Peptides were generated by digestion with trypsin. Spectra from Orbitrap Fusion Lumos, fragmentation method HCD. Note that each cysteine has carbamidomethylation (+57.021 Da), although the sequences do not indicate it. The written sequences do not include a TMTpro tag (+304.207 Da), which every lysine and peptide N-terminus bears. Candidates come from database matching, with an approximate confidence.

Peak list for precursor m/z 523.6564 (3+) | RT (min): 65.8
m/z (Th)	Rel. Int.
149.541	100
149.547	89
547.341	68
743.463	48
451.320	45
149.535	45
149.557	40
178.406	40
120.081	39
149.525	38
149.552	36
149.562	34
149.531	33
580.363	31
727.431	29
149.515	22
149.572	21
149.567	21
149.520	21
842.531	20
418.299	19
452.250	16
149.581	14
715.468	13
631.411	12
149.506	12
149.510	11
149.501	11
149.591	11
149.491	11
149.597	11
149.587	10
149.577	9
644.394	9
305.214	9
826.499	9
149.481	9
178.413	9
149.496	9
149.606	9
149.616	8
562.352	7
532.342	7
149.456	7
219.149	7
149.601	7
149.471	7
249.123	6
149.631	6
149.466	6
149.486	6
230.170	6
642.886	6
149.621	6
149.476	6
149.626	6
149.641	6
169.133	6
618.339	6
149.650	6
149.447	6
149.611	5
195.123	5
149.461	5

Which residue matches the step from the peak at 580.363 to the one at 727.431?
The interval measures 147.068 and matches phenylalanine (F), residue mass 147.068.

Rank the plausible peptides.
LEPVVFEK (confident)

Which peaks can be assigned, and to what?
y1 +K 451.32, y2 +E 580.36, y3 +F 727.43, y4 +V 826.50, b1 +L 418.30, b2 +E 547.34, b3 +P 644.39, b4 +V 743.46, b5 +V 842.53, y2-H2O 562.35, a4 715.47, Imm-F 120.08, whole tag 305.21